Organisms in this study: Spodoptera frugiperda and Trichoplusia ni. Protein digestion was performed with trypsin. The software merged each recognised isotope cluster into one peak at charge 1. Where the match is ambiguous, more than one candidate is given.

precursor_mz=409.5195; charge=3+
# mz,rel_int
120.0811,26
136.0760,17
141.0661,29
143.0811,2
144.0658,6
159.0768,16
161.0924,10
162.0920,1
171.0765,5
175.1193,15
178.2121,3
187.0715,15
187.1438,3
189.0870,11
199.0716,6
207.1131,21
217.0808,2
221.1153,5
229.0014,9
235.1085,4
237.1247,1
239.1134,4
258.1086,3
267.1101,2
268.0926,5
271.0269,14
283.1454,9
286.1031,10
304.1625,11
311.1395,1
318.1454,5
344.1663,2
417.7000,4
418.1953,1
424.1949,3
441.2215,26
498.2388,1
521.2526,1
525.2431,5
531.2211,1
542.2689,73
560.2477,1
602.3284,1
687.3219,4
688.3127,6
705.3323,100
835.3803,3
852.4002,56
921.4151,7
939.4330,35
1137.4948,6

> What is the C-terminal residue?
Arginine, i.e. R.

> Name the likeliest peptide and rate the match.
{"ADTSFYTHER": 0.99}

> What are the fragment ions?
120.0811 F immonium; 136.0760 Y immonium; 159.0768 a2; 161.0924 internal TS-CO; 171.0765 internal TS-H2O; 175.1193 y1; 187.0715 b2; 189.0870 internal TS; 199.0716 internal DT-H2O; 207.1131 internal SF-CO; 217.0808 internal DT; 221.1153 y3++; 235.1085 internal SF; 239.1134 internal TH; 267.1101 internal HE; 283.1454 internal FY-CO; 304.1625 y2; 311.1395 internal FY; 344.1663 y5-H2O++; 417.7000 y6-H2O++; 418.1953 y6-NH3++; 424.1949 y3-NH3; 441.2215 y3; 525.2431 y4-NH3; 531.2211 internal YTHE; 542.2689 y4; 687.3219 y5-H2O; 688.3127 y5-NH3; 705.3323 y5; 835.3803 y6-NH3; 852.4002 y6; 921.4151 y7-H2O; 939.4330 y7; 1137.4948 y9-H2O